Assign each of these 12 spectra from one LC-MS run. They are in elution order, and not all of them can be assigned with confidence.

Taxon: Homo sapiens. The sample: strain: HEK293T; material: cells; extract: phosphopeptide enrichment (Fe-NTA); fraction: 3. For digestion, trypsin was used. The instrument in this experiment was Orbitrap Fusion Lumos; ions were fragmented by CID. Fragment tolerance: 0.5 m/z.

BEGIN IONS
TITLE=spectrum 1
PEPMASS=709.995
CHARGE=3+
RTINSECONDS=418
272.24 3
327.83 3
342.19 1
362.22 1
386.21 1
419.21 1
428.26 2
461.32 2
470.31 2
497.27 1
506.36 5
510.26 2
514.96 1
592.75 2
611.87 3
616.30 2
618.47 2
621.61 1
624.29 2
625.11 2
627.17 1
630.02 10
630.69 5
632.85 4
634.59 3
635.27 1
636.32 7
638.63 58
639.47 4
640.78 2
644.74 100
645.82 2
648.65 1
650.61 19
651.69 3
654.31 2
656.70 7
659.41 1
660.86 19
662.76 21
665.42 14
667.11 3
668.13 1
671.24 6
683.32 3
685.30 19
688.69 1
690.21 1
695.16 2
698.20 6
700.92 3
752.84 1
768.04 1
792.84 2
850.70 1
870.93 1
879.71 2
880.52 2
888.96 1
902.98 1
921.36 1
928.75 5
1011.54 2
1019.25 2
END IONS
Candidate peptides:
* (+229.16)-RPAEATSS(+79.97)PTS(+79.97)PERPR (toss-up, 55%)
* (+229.16)-RPAEAT(+79.97)SSPTS(+79.97)PERPR (long shot, 30%)
* (+229.16)-RPAEATS(+79.97)SPTS(+79.97)PERPR (long shot, 10%)
Peak assignments for the first candidate:
- y11-H3PO4(2+), 638.63
- b4-H2O, 665.42
- y5-H2O, 636.32
- b8-H3PO4(2+), 506.36
- b4, 683.32
- y5(2+), 327.83
- y2, 272.24
- b8-H3PO4, 1011.54

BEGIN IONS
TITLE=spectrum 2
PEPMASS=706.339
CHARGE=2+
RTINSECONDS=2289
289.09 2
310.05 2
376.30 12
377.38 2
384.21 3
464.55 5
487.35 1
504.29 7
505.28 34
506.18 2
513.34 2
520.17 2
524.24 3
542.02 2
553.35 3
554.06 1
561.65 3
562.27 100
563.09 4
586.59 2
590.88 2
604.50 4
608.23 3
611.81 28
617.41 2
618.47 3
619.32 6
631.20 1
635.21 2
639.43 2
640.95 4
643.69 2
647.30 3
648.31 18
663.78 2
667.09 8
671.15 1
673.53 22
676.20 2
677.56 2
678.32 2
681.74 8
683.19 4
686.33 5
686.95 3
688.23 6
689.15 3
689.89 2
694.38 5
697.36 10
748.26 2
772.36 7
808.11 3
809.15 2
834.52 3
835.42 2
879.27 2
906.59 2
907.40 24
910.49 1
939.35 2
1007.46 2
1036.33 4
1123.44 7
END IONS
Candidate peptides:
* (+42.01)-M(+15.99)VPSS(+79.97)PAVEK(+229.16) (very likely, 85%)
* (+42.01)-M(+15.99)VPS(+79.97)SPAVEK(+229.16) (long shot, 15%)
Chemical formula: C55[13C]4H100N12[15N]O22PS
Calculated monoisotopic mass: 1410.6669 Da
Peak assignments for the first candidate:
- y8(2+), 562.27
- y2, 505.28
- y9(2+), 611.81
- b8, 907.40
- y1, 376.30
- prec-H2O(2+), 697.36
- y5, 772.36
- y8, 1123.44
- y3, 604.50
- b9, 1036.33
- b7, 808.11
- b6-H3PO4, 639.43
- y2+i, 506.18
- b5-H3PO4, 542.02
- y6, 939.35
- y1+i, 377.38

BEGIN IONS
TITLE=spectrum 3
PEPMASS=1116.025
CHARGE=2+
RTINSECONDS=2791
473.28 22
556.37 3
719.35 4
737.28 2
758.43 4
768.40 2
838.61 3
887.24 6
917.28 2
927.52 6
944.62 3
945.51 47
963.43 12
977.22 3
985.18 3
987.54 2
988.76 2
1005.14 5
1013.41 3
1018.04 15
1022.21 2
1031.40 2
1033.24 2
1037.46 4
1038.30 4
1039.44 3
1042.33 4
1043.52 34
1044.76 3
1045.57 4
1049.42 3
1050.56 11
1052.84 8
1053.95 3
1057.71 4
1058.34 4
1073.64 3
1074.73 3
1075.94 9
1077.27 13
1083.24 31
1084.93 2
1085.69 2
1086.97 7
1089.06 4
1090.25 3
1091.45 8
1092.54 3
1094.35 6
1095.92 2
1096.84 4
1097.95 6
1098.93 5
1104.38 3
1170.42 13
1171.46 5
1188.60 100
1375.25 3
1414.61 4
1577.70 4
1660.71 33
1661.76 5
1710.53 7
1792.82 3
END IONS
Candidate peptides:
* (+229.16)-NREEEWDPEYT(+79.97)PK(+229.16) (near certain, 99%)
Chemical formula: C90[13C]8H146N21[15N]2O34P
Calculated monoisotopic mass: 2230.0349 Da
Peak assignments:
- b7, 1188.60
- y6-H3PO4, 945.51
- y6, 1043.52
- b11-H3PO4, 1660.71
- y2, 473.28
- b7-H2O, 1170.42
- b5, 887.24
- b11-H3PO4+i, 1661.76
- a6, 1045.57
- b10, 1577.70
- b4, 758.43
- b9, 1414.61
- y4-H3PO4, 719.35
- y12(2+), 944.62
- b6, 1073.64
- y3-H3PO4, 556.37
- y9(2+), 737.28

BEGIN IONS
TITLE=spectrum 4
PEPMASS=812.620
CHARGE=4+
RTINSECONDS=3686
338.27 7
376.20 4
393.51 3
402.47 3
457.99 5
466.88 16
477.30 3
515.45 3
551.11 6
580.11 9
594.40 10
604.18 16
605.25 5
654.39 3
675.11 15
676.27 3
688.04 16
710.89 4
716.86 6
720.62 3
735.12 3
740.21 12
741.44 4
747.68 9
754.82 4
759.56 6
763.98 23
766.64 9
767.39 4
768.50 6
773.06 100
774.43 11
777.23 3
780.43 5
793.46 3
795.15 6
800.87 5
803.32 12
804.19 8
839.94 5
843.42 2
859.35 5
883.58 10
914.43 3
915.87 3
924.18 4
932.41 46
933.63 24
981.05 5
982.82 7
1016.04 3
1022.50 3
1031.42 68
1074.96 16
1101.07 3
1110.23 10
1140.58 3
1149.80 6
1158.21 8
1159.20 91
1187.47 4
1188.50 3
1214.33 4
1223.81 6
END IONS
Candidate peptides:
* (+229.16)-TSADAQEPASPVVSPQQS(+79.97)PPTS(+79.97)PHTWR (toss-up, 55%)
* (+229.16)-TSADAQEPASPVVSPQQS(+79.97)PPTSPHT(+79.97)WR (long shot, 10%)
* (+229.16)-TSADAQEPASPVVS(+79.97)PQQSPPTS(+79.97)PHTWR (long shot, 10%)
Peak assignments for the first candidate:
- y20(3+), 773.06
- y17(2+), 1031.42
- b7, 932.41
- b4, 604.18
- b7(2+), 466.88
- y18(2+), 1074.96
- b5, 675.11
- b6, 803.32
- y19(3+) or y20-H3PO4(3+), 740.21
- b10(2+), 594.40
- y14(2+), 883.58
- y19(2+), 1110.23
- y9(2+), 580.11
- y9 or y20(2+), 1158.21
- b6+i, 804.19
- y13(2+), 839.94
- b4+i, 605.25
- b10, 1187.47
- b5+i, 676.27
- b10+i, 1188.50

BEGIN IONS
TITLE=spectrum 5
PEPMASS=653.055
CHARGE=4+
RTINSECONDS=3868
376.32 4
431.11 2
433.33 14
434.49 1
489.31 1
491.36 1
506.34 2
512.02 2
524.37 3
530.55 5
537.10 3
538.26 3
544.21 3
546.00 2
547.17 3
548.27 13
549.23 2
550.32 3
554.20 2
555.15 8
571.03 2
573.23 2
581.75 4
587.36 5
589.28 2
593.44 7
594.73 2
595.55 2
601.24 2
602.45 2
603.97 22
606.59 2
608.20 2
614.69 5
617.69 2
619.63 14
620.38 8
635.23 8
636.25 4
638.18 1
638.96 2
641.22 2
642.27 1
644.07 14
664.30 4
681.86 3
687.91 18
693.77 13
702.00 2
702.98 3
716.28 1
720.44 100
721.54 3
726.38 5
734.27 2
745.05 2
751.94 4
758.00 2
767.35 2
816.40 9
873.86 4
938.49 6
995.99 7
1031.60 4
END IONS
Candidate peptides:
* (+229.16)-LFEES(+79.97)DDK(+229.16)EDEDADGK(+229.16) (near certain, 99%)
Chemical formula: C99[13C]12H173N21[15N]3O45P
Calculated monoisotopic mass: 2608.2038 Da
Peak assignments:
- a4, 720.44
- y2, 433.33
- y4 or b3, 619.63
- y3, 548.27
- b9(2+), 816.40
- b11(2+), 938.49
- b8(2+), 751.94
- b13(2+), 1031.60
- y1, 376.32
- b8-H3PO4(2+), 702.98
- b9-H3PO4(2+), 767.35
- y3+i, 549.23
- y2+i, 434.49

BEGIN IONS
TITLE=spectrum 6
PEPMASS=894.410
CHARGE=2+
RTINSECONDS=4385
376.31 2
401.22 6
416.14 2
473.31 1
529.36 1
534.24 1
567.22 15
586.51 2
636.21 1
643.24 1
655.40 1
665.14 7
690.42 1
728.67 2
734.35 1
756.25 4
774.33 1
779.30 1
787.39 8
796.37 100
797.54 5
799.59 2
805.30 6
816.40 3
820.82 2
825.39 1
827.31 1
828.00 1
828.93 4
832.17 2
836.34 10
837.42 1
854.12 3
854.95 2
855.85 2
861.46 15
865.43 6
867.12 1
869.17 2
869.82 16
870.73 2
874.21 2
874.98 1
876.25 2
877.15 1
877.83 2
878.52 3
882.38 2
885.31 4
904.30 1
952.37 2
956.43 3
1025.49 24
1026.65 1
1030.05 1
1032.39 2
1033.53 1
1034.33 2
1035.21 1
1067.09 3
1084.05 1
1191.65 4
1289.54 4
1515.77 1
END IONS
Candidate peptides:
* (+229.16)-GEIGGLSLS(+79.97)PS(+79.97)PER (near certain, 98%)
Chemical formula: C67[13C]4H121N18[15N]O30P2
Calculated monoisotopic mass: 1786.8107 Da
Peak assignments:
- b9-H3PO4, 1025.49
- y5-H3PO4, 567.22
- y5, 665.14
- y3, 401.22
- prec-H2O(2+), 885.31
- b11-H3PO4, 1289.54
- b6, 756.25
- b8, 956.43
- b9-H3PO4+i, 1026.65

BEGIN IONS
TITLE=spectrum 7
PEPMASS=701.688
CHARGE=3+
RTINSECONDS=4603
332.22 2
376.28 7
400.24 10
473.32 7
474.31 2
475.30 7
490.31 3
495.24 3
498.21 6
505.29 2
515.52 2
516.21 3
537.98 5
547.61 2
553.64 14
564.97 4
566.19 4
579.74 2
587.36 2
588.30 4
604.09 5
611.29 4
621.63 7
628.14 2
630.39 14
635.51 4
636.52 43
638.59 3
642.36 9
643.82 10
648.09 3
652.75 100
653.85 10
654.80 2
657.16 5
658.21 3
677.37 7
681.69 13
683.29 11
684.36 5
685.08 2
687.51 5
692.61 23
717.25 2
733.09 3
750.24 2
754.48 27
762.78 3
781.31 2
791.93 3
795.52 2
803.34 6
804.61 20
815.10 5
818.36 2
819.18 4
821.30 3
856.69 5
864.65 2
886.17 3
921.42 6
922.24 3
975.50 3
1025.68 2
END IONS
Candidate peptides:
* (+229.16)-TS(+79.97)PS(+79.97)PIRIEEEVK(+229.16) (very likely, 90%)
* (+229.16)-T(+79.97)SPS(+79.97)PIRIEEEVK(+229.16) (long shot, 10%)
Chemical formula: C80[13C]8H151N19[15N]2O33P2
Calculated monoisotopic mass: 2102.0467 Da
Peak assignments for the first candidate:
- b9-H3PO4(2+), 636.52
- y11-H3PO4(2+), 754.48
- b2-H3PO4, 400.24
- y1, 376.28
- y2, 475.30
- b2, 498.21
- y6, 975.50

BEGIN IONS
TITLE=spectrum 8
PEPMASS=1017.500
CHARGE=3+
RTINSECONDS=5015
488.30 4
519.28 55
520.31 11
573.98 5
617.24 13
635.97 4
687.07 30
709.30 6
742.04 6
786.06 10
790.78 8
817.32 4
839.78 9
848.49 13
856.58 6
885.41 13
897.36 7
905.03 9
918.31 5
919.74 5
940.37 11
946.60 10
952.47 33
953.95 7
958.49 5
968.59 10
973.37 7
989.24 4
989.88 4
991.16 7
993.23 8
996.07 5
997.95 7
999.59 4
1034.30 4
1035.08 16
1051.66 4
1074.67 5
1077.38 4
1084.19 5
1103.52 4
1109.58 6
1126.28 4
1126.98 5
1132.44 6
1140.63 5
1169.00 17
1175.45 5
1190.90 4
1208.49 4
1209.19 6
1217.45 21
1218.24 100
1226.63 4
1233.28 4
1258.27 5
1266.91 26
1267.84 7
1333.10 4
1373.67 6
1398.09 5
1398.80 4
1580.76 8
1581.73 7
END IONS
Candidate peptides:
* (+229.16)-SSDPGPDIGVVEES(+79.97)PEK(+229.16)GDEISLR (very likely, 90%)
Chemical formula: C121[13C]8H211N30[15N]2O50P
Calculated monoisotopic mass: 3049.4899 Da
Peak assignments:
- y20(2+), 1218.24
- b3, 519.28
- b16(2+), 952.47
- y10(2+), 687.07
- y21(2+), 1266.91
- b19(2+) or y21-H3PO4(2+), 1217.45
- b19-H3PO4(2+) or y20-H3PO4(2+), 1169.00
- y5, 617.24
- b7, 885.41
- y14-H2O(2+) or y14-NH3(2+), 940.37
- b3+i, 520.31
- y12-H3PO4(2+), 786.06
- b14(2+) or b15-H3PO4(2+), 839.78
- b14-H3PO4, 1580.76
- b14-H3PO4(2+), 790.78
- b14-H3PO4+i, 1581.73
- y19-H3PO4(2+), 1140.63
- y8(2+), 573.98
- b22-H3PO4(2+), 1333.10
- y4, 488.30
- b20-H3PO4(2+), 1233.28

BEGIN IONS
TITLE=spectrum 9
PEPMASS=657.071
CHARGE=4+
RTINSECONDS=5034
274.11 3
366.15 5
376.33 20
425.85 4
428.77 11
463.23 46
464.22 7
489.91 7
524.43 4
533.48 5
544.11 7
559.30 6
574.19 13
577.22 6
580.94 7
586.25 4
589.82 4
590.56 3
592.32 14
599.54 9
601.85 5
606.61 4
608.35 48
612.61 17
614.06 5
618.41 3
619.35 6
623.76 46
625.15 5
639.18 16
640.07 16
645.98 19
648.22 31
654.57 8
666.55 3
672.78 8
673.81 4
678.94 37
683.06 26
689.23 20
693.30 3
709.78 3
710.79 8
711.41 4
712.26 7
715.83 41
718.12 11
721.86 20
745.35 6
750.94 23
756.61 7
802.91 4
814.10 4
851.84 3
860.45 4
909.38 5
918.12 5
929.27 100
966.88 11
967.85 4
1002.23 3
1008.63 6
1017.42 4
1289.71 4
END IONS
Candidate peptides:
* (+229.16)-QLHLEGASLELS(+79.97)DDDTESK(+229.16) (likely, 65%)
* (+229.16)-QLHLEGAS(+79.97)LELSDDDTESK(+229.16) (long shot, 35%)
Peak assignments for the first candidate:
- b3, 608.35
- y2, 463.23
- y1, 376.33
- y3, 592.32
- b15(2+), 966.88
- b11(2+), 710.79
- b10(2+), 654.57
- b7(2+), 489.91
- y2+i, 464.22
- b12-H3PO4(2+), 745.35
- b15-H3PO4(2+), 918.12
- b14(2+), 909.38
- b8(2+), 533.48
- b16(2+), 1017.42
- b10-H2O, 1289.71
- b5(2+), 425.85
- b13-H3PO4(2+), 802.91
- b9(2+), 589.82
- y4, 693.30

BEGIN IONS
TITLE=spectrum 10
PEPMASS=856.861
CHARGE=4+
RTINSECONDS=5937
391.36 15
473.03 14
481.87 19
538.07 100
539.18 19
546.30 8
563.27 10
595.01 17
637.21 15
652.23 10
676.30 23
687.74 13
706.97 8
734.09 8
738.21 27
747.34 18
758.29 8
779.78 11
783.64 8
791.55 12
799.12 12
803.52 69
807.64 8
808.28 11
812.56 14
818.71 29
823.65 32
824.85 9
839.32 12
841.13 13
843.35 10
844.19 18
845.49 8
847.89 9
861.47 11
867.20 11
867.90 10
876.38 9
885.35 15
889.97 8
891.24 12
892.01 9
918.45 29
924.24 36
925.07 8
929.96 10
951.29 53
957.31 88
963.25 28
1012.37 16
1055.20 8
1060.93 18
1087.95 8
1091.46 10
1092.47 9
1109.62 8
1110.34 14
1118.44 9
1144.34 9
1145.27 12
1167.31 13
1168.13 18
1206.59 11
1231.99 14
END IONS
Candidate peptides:
* (+229.16)-YGLLANTEDPTEM(+15.99)AS(+79.97)LDS(+79.97)DEETVFESR (toss-up, 50%)
* (+229.16)-YGLLANTEDPT(+79.97)EM(+15.99)AS(+79.97)LDSDEETVFESR (long shot, 20%)
* (+229.16)-YGLLANTEDPT(+79.97)EM(+15.99)ASLDS(+79.97)DEETVFESR (long shot, 10%)
* (+229.16)-YGLLANTEDPTEM(+15.99)ASLDS(+79.97)DEET(+79.97)VFESR (long shot, 5%)
Peak assignments for the first candidate:
- y4, 538.07
- b15-H2O(2+), 951.29
- y14-H3PO4(2+), 823.65
- y6, 738.21
- b4, 676.30
- y4+i, 539.18
- b5, 747.34
- y18-H3PO4(2+), 1060.93
- y17-H3PO4(2+), 1012.37
- y5, 637.21
- y20(2+), 1231.99
- y18(2+), 1110.34
- y19(2+), 1167.31
- y7 or b14-H2O(2+), 867.20
- b9, 1206.59
- b6, 861.47
- b6-H2O, 843.35
- b3, 563.27
- b8, 1091.46
- y19-H3PO4(2+), 1118.44
- b14(2+), 876.38

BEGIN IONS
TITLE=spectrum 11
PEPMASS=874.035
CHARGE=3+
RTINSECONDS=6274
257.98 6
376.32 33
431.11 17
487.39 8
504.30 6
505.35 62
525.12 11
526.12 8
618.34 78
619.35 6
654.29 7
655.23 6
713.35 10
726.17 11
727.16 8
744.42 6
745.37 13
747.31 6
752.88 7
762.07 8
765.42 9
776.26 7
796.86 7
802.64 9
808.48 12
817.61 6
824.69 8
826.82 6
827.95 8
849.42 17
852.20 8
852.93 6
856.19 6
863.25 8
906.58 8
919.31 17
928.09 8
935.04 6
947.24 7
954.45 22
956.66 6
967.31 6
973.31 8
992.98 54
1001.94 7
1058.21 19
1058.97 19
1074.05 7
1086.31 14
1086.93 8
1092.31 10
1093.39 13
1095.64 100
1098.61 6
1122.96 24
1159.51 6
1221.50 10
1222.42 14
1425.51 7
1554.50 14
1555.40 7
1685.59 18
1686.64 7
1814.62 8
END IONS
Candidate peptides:
* (+42.01)-MEQPGQDPT(+79.97)SDDVMDSFLEK(+229.16) (toss-up, 50%)
* (+42.01)-MEQPGQDPTS(+79.97)DDVMDSFLEK(+229.16) (toss-up, 45%)
Peak assignments for the first candidate:
- y17(2+), 1095.64
- y3, 618.34
- y2, 505.35
- b17-H2O(2+), 992.98
- y1, 376.32
- b19(2+), 1122.96
- y14(2+), 954.45
- b18(2+), 1058.21
- b3, 431.11
- b16-H2O(2+), 919.31
- b6, 713.35
- y4, 765.42
- b13(2+), 762.07
- b16(2+), 928.09
- y2-H2O, 487.39
- b17(2+), 1001.94
- b13-H2O(2+), 752.88
- b19-H3PO4(2+), 1074.05
- y7, 1098.61
- y3+i, 619.35
- y18(2+), 1159.51

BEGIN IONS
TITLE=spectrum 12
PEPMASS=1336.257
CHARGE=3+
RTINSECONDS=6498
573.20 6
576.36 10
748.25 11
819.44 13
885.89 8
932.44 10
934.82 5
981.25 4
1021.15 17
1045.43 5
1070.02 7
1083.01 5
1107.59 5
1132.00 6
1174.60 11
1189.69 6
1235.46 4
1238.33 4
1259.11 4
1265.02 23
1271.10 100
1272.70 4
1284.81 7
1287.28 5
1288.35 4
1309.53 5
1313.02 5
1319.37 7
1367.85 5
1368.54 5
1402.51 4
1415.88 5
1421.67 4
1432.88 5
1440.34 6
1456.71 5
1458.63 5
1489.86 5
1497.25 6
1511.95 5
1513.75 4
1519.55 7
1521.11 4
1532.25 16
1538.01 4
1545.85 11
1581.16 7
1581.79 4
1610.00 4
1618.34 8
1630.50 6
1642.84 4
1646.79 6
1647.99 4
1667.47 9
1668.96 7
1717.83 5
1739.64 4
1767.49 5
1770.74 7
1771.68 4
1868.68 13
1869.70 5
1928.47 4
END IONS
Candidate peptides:
* (+229.16)-LDDAHSLGS(+79.97)GAGEGYEPIS(+79.97)DDELDEILAGDAEK(+229.16) (likely, 65%)
* (+229.16)-LDDAHS(+79.97)LGSGAGEGYEPIS(+79.97)DDELDEILAGDAEK(+229.16) (long shot, 35%)
Peak assignments for the first candidate:
- y17-H3PO4(2+) or y16(2+), 1021.15
- y6, 819.44
- b16, 1868.68
- b27-H3PO4(2+), 1545.85
- y5, 748.25
- y9, 1174.60
- y7, 932.44
- y3, 576.36
- b30-H3PO4(2+), 1667.47
- b16-H3PO4(2+), 885.89
- b28-H3PO4(2+), 1581.16
- y17(2+), 1070.02
- b16-H3PO4, 1770.74
- y30-H3PO4(2+), 1668.96
- b13, 1519.55
- y13, 1646.79
- b20-H3PO4(2+), 1132.00
- b3, 573.20
- b32-H3PO4(2+), 1767.49
- b25-H3PO4(2+), 1432.88
- y8, 1045.43
- y30(2+), 1717.83
- b9-H3PO4, 1107.59
- b16+i, 1869.70
- y10-NH3, 1272.70
- b16-H3PO4+i, 1771.68
- y27-H3PO4(2+), 1521.11
- b26(2+), 1538.01
- b29-H3PO4(2+), 1610.00
- b13-H3PO4, 1421.67
- b15, 1739.64